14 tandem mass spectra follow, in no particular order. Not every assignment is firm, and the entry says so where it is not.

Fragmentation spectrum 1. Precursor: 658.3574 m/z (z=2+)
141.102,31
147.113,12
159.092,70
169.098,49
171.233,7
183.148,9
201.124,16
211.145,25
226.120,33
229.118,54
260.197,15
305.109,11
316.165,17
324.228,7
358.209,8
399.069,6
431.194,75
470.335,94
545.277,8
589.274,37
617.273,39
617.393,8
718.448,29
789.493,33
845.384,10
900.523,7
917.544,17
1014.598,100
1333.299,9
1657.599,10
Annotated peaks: {"y9": 1014.60, "y4": 470.34, "imm. W": 159.09, "int. PQ": 226.12, "y7": 789.49, "y6": 718.45, "int. PL": 211.15, "y8": 917.54, "y2": 260.20, "y1": 147.11, "int. PL-CO": 183.15, "int. PLL": 324.23, "y8-NH3": 900.52}
First choice: DWPQATFPLLK - 99%
Formula: C64H94N14O16 | Theoretical neutral mass: 1314.6972 Da | Backbone bonds with an ion: 7 of 10 | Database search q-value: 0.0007

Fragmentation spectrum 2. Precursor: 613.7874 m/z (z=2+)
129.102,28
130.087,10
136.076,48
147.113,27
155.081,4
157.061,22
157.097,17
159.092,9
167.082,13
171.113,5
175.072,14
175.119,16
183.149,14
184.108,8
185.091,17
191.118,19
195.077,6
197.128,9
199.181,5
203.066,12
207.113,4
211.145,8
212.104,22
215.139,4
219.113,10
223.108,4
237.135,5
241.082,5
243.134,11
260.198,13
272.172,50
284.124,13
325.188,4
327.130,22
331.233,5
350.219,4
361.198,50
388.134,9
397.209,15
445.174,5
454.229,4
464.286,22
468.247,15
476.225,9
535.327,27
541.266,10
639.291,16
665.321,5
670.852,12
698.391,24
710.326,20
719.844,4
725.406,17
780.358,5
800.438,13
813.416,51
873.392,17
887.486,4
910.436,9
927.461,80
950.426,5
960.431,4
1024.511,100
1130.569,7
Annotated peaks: {"y9": 1024.51, "y8": 927.46, "y7": 813.42, "imm. Y": 136.08, "y1-H2O": 129.10, "y1": 147.11, "y5": 535.33, "y6": 698.39, "int. DPN": 327.13, "y4": 464.29, "int. PN": 212.10, "a2": 175.07, "y2": 260.20, "b2": 203.07, "y1-NH3": 130.09, "y8-NH3": 910.44, "int. PN-CO": 184.11}
First choice: SDPNDYAGFLK - 99%
Formula: C55H79N13O19 | Theoretical neutral mass: 1225.5615 Da | Backbone bonds with an ion: 8 of 10 | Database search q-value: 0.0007

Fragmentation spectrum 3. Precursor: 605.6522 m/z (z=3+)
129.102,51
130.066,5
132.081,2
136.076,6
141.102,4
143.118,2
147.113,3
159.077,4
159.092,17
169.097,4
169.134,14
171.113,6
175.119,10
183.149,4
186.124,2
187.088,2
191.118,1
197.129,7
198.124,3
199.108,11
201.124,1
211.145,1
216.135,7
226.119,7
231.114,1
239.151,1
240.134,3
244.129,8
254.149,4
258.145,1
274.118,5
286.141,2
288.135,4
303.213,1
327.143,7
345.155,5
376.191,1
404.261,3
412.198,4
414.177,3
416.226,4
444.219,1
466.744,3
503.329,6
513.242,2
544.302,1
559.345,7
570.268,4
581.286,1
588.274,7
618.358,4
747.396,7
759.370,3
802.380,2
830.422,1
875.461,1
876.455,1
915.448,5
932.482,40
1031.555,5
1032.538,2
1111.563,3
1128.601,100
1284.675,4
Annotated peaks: {"y10": 1128.60, "a1": 129.10, "y8": 932.48, "imm. W": 159.09, "int. VP-CO": 169.13, "y1": 175.12, "b2": 244.13, "b2-H2O": 226.12, "y6": 747.40, "a2": 216.14, "int. VP": 197.13, "int. WTG-H2O": 327.14, "b5": 588.27, "y4": 503.33, "y9": 1031.56, "int. WTG": 345.16, "y8-NH3": 915.45, "int. SW": 274.12, "int. TG": 159.08, "y5": 618.36, "int. WT": 288.14, "y12": 1284.68, "int. GVP": 254.15, "b5-H2O": 570.27, "b3-H2O": 412.20, "y8++": 466.74, "int. TGV-H2O": 240.13, "y10-NH3": 1111.56, "y3": 404.26, "b4-H2O": 513.24, "int. VT": 201.12, "y2": 303.21, "int. TGV": 258.15, "y7": 875.46}
First choice: (cam)-VSWTGVPVGQEDVTKR - 75%; or something unlisted - 25%

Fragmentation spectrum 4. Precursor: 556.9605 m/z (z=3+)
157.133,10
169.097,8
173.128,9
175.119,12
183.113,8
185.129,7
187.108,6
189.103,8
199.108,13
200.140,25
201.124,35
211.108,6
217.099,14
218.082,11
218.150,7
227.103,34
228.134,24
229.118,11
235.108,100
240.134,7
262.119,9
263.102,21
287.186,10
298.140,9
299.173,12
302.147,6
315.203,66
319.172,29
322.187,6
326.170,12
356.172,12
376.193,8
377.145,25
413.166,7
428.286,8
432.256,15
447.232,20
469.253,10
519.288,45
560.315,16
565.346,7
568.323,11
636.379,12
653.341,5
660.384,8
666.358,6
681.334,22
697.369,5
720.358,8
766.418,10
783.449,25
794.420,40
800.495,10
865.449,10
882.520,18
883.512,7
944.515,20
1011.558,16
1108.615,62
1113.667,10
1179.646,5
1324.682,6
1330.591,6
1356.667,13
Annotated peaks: {"a2": 235.11, "y3": 315.20, "y10": 1108.62, "y2-NH3": 201.12, "b3": 377.15, "y2-H2O": 200.14, "y7": 783.45, "int. PEVFAH": 681.33, "b2": 263.10, "y8": 882.52, "y9": 1011.56, "int. NLA": 299.17, "int. FAH": 356.17, "int. PEV": 326.17, "y6": 636.38, "y7-NH3": 766.42, "int. FAHI": 469.25, "int. APE": 298.14, "y4": 428.29, "y2": 218.15, "y5": 565.35, "int. AHI": 322.19, "y11": 1179.65}
First choice: N(deam)FNLAPEVFAHIPAK - 55%; or NFN(deam)LAPEVFAHIPAK - 40%
Positional isomers that this scan does not fully resolve.

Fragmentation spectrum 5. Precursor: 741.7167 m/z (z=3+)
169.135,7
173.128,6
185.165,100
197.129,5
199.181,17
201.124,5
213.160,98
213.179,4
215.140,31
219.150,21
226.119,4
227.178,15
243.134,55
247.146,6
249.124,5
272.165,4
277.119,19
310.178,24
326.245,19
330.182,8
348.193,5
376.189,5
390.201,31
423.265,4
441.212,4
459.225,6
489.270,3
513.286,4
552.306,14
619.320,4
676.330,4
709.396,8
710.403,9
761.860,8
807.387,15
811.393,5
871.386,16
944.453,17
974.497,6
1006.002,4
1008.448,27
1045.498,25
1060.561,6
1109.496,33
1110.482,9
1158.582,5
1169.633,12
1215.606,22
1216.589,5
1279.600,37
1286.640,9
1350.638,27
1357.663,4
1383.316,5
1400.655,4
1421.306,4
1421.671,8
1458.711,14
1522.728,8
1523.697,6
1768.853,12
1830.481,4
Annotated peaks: {"a2": 185.17, "b2": 213.16, "int. LE": 243.13, "y11": 1279.60, "y9": 1109.50, "int. LEF": 390.20, "int. IT": 215.14, "y12": 1350.64, "y8": 1008.45, "y9-CH4SO": 1045.50, "y2": 310.18, "y11-CH4SO": 1215.61, "int. FV-CO": 219.15, "b3": 326.25, "int. EF": 277.12, "y8-CH4SO": 944.45, "int. LL-CO": 199.18, "y7": 871.39, "int. LL": 227.18, "y7-CH4SO": 807.39, "y4": 552.31, "y16": 1768.85, "y12-CH4SO": 1286.64, "y14": 1522.73, "y14++": 761.86, "y13": 1421.67, "int. FVT-H2O": 330.18, "int. FV": 247.15, "int. VT-CO": 173.13, "int. VT": 201.12, "int. IT-H2O": 197.13, "int. FVT": 348.19, "int. EFV": 376.19, "y10-CH4SO": 1158.58, "int. EF-CO": 249.12, "y15++": 811.39, "y3": 423.27, "y18++": 1006.00, "int. LEFV": 489.27}
First choice: VLLEFVTAAGITHGM(ox)DELYK - 99%
Formula: C101H159N23O31S | Theoretical neutral mass: 2222.1293 Da | Backbone bonds with an ion: 14 of 19 | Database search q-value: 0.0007

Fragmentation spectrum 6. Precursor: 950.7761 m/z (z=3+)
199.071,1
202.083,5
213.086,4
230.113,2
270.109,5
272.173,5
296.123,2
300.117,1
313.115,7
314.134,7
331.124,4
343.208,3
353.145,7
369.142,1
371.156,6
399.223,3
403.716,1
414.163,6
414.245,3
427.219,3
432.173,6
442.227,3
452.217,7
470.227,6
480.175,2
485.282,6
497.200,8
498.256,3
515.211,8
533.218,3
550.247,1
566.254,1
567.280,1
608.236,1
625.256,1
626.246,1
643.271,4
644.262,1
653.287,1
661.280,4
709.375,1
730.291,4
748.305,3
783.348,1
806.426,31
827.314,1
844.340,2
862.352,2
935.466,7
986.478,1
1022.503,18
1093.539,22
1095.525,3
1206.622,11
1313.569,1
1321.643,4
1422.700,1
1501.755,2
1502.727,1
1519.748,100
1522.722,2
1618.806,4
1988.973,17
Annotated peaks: {"y15": 1519.75, "y8": 806.43, "y11": 1093.54, "y10": 1022.50, "y20": 1988.97, "y12": 1206.62, "b5-H2O": 515.21, "int. PTD": 314.13, "b3-H2O": 313.12, "y9": 935.47, "y5": 485.28, "b4": 432.17, "int. PDGTV": 470.23, "int. PDGT": 371.16, "b4-H2O": 414.16, "y2": 272.17, "b2": 202.08, "int. PDG": 270.11, "y13": 1321.64, "b3": 331.12, "b7-H2O": 730.29, "b6": 661.28, "int. PD": 213.09, "b6-H2O": 643.27, "y16": 1618.81, "int. TVPT": 399.22, "y3": 343.21, "int. PTDI": 427.22, "b7": 748.31, "int. PTDIA": 498.26, "y4": 414.25, "y22++": 1095.53, "b5": 533.22, "int. PTD-H2O": 296.12, "int. TQ": 230.11, "b8-H2O": 844.34, "y15-H2O": 1501.76, "b8": 862.35, "y14": 1422.70, "y20-NH3++": 986.48, "y15-NH3": 1502.73, "y7": 709.38, "b13-H2O": 1313.57, "int. PDGTVP": 567.28, "y8++": 403.72}
First choice: (cam)-GSETTQSNPDGTVPTDIASEPSHAAAPR - 75%; or something unlisted - 25%

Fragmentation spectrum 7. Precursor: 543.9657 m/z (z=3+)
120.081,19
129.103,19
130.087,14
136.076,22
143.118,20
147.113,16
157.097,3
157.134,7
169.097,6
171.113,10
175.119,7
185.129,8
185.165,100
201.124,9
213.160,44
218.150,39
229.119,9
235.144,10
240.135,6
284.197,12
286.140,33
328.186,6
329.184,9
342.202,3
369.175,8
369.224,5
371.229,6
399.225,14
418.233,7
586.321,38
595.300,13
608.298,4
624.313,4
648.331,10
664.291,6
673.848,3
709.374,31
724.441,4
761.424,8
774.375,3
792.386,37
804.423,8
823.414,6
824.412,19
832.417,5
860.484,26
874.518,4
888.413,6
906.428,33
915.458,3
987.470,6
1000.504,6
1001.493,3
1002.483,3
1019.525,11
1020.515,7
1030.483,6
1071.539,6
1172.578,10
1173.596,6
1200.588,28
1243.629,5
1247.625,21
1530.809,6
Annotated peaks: {"a2": 185.17, "b2": 213.16, "y2": 218.15, "y8": 792.39, "int. AVD": 286.14, "y9": 906.43, "y14++": 709.37, "y12": 1247.63, "int. AV-CO": 143.12, "y1-H2O": 129.10, "y1": 147.11, "int. LAVD": 399.23, "y1-NH3": 130.09, "b3": 284.20, "y10": 1019.53, "int. AV": 171.11, "y2-NH3": 201.12, "int. DL": 229.12, "int. LA": 185.13, "y3": 369.18, "int. LA-CO": 157.13, "int. PAA": 240.14, "int. PA": 169.10, "y15": 1530.81, "y9-H2O": 888.41, "int. VDL": 328.19, "y12++": 624.31, "y6": 608.30, "y10-H2O": 1001.49, "y8-H2O": 774.38, "y13++": 673.85, "int. DLL": 342.20, "y10-NH3": 1002.48}
First choice: VLAVDLLNPSPAAEAK and a sodium ion in place of a proton (+21.982 Da), position not fixed by the fragments - 90%

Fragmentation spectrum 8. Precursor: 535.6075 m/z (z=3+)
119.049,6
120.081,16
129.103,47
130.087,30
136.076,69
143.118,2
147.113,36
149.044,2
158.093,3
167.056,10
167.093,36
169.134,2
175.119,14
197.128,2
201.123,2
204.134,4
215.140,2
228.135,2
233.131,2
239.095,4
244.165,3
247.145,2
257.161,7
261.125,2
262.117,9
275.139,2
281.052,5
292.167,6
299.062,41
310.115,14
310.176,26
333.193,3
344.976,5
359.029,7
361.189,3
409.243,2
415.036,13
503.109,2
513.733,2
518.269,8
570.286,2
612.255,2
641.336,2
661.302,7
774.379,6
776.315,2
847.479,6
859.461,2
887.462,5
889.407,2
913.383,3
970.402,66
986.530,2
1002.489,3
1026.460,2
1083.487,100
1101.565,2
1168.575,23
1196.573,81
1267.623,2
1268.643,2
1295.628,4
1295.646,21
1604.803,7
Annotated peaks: {"b8": 1083.49, "b9": 1196.57, "imm. Y": 136.08, "b7": 970.40, "y1-H2O": 129.10, "a1": 167.09, "y1": 147.11, "y1-NH3": 130.09, "y2": 310.18, "a9": 1168.58, "b10": 1295.65, "b2": 310.12, "p": 1604.80, "y2-H2O": 292.17, "y3": 409.24, "b4-NH3": 612.26}
First choice: (cam)-HDYRPEDLIVYK - 50%; or H(cam)DYRPEDLIVYK - 15%; or HD(cam)YRPEDLIVYK - 5%; or something unlisted - 30%
Positional isomers that this scan does not fully resolve.

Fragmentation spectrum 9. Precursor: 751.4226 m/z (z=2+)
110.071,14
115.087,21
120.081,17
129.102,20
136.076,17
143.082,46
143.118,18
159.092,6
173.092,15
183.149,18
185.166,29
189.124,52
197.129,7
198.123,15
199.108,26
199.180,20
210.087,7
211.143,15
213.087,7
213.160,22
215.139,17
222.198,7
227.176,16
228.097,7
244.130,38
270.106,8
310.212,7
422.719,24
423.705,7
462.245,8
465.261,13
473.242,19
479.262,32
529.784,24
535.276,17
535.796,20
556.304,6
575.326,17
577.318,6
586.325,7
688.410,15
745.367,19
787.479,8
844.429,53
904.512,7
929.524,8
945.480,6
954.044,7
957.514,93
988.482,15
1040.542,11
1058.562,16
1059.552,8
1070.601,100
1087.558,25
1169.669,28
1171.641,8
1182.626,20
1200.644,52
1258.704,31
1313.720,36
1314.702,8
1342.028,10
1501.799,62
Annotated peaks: {"y2": 189.12, "b13": 1200.64, "b2": 143.08, "b3": 244.13, "b14": 1313.72, "y13": 1258.70, "b12": 1087.56, "a2": 115.09, "b13-H2O": 1182.63, "b12-H2O++": 535.28, "b11": 988.48, "imm. H": 110.07}
First choice: AATPDGLGPHAVLLVA - 65%; or something unlisted - 35%

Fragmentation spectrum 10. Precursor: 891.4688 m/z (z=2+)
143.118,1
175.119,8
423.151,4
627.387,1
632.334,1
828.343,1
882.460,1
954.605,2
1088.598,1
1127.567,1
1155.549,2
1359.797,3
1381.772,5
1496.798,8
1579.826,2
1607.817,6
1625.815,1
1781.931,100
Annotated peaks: {"p": 1781.93, "y1": 175.12, "y12": 1496.80, "b14": 1607.82, "y11": 1381.77, "y8": 954.61, "b10": 1155.55, "a14": 1579.83, "y9-NH3": 1088.60, "a2": 143.12, "p-H2O++": 882.46, "y5": 627.39, "a10": 1127.57, "b7": 828.34}
First choice: AVDDYIETLIPLLER and a sodium ion in place of a proton (+21.982 Da), position not fixed by the fragments - 40%; or something unlisted - 60%

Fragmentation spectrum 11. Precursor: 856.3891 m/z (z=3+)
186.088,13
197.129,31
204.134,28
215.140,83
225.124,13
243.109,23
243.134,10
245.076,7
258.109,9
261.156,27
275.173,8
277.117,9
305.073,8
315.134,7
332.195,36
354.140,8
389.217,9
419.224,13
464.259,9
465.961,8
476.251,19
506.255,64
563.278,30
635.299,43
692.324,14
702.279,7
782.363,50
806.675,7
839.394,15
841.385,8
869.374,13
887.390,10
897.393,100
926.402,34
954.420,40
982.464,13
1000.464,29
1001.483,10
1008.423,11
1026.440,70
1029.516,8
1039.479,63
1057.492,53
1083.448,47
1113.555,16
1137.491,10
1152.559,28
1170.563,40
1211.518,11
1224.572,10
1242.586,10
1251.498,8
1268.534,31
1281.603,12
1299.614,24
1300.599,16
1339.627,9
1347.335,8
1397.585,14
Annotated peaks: {"y9": 897.39, "a2": 215.14, "y10": 1026.44, "y6": 506.26, "b8-H2O": 1039.48, "b8": 1057.49, "y8": 782.36, "y7": 635.30, "b9": 1170.56, "y4": 332.20, "b7-H2O": 926.40, "y13": 1268.53, "b9-H2O": 1152.56, "y2": 204.13, "b10": 1299.61, "int. GGQ": 243.11, "y14": 1397.59, "int. GQ": 186.09, "y5": 419.22, "b2-H2O": 225.12, "b10-H2O": 1281.60, "y12": 1211.52, "y10-H2O": 1008.42, "b2": 243.13, "int. QE": 258.11, "b11-NH3": 1339.63, "int. FE": 277.12, "y13-NH3": 1251.50, "y3": 275.17, "int. ED": 245.08}
First choice: EIETYH(cam)NLLEGGQEDFESSGAGK - 50%; or EIE(cam)TYHNLLEGGQEDFESSGAGK - 15%; or something unlisted - 35%
Positional isomers that this scan does not fully resolve.

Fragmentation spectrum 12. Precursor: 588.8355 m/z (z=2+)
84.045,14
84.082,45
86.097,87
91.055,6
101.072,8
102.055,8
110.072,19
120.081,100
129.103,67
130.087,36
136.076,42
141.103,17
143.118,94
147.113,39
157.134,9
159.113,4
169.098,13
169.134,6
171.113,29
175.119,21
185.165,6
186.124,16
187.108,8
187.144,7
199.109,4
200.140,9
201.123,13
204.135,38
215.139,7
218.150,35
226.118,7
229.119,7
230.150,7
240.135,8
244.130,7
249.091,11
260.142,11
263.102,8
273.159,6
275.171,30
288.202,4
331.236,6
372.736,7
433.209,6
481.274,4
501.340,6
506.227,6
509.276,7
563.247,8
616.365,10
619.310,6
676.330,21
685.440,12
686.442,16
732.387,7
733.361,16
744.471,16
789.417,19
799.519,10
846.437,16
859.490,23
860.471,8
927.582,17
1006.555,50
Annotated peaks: {"imm. F": 120.08, "a2": 143.12, "imm. L/I": 86.10, "y1-H2O": 129.10, "y8": 1006.56, "imm. K-NH3": 84.08, "y1": 147.11, "y1-NH3": 130.09, "y2": 218.15, "b2": 171.11, "y7": 859.49, "y6": 744.47, "b6": 733.36, "b7": 846.44, "y2-NH3": 201.12, "y5": 616.37, "y2-H2O": 200.14, "int. FD": 263.10, "int. FDKD(cam)": 563.25, "int. DK": 244.13, "y6++": 372.74, "b4": 433.21, "y3": 331.24}
First choice: GLFDKD(cam)LIAK - 35%; or GLFDK(cam)DLIAK - 5%; or something unlisted - 60%
Positional isomers that this scan does not fully resolve.

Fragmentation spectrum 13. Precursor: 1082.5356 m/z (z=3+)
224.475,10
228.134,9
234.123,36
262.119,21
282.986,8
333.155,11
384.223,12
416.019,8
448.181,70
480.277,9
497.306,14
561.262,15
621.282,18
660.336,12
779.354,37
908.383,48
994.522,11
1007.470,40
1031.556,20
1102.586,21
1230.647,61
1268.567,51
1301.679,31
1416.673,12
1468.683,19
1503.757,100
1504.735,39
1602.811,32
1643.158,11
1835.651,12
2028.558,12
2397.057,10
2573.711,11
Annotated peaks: {"y12": 1268.57, "y9": 908.38, "y10": 1007.47, "y8": 779.35, "y14": 1468.68, "y6": 621.28, "b5": 497.31, "b4": 384.22, "b5-NH3": 480.28}
First choice: GVINIIGSATDGVLYAC(cam)ATVNFVEGTGSENSK via the M+2 peak - 90%
Formula: C139H223N37O50S | Theoretical neutral mass: 3242.5765 Da | Backbone bonds with an ion: 8 of 31 | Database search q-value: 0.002

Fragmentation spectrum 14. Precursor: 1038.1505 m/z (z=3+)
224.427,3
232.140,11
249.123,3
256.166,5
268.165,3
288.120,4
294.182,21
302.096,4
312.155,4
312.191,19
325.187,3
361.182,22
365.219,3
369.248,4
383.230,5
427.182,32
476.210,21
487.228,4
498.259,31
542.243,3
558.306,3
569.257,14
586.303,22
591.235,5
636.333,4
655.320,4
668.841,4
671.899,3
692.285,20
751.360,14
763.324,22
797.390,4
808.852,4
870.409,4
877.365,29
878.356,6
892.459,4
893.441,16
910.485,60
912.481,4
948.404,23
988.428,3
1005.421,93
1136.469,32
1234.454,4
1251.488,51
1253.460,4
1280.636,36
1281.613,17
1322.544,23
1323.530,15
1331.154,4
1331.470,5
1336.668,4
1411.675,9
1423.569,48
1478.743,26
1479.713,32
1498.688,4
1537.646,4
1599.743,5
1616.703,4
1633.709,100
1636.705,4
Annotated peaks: {"y16": 1633.71, "y10": 1005.42, "b9": 910.49, "y12": 1251.49, "y14": 1423.57, "int. PVDD": 427.18, "y11": 1136.47, "int. PLTAD": 498.26, "y8": 877.37, "b15": 1478.74, "y9": 948.40, "y13": 1322.54, "b6": 586.30, "y3": 361.18, "y7": 763.32, "int. PLT-H2O": 294.18, "y4": 476.21, "y6": 692.29, "int. PLT": 312.19, "b9-NH3": 893.44, "int. PVDDAA": 569.26, "y2": 232.14, "b3": 256.17, "y5": 591.24, "int. APLT": 383.23, "y16-NH3": 1616.70, "int. PNLPVD": 636.33, "y16-NH3++": 808.85, "int. TAD": 288.12, "b8": 797.39, "b13": 1336.67, "b9-H2O": 892.46, "int. PVD": 312.16, "y12-NH3": 1234.45, "b4": 369.25, "int. DDA": 302.10, "int. PNL": 325.19, "a6": 558.31}
First choice: VGVLGC(cam)PNLPVDDAAPLTADMGANATDDEGR via the M+1 peak - 99%
Formula: C128H207N37O49S2 | Theoretical neutral mass: 3110.4285 Da | Backbone bonds with an ion: 20 of 30 | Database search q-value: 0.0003

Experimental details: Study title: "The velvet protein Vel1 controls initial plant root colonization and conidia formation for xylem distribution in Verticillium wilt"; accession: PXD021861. The sample analysed here came from Verticillium dahliae JR2. Mycelium grown 72 h in potato dextrose medium; lysate GFP-Trap pull-down, glycine elution, chloroform-methanol precipitation, RapiGest, trypsin digestion, StageTip cleanup; nanoLC on PepMap C18 50 cm column, Q Exactive HF, HCD, label-free quantification. The protein sample was treated with trypsin for digestion. Mass spectrometer used: Q Exactive HF. The peak lists were processed by MaxQuant, which moves fragments of known charge to their 1+ m/z.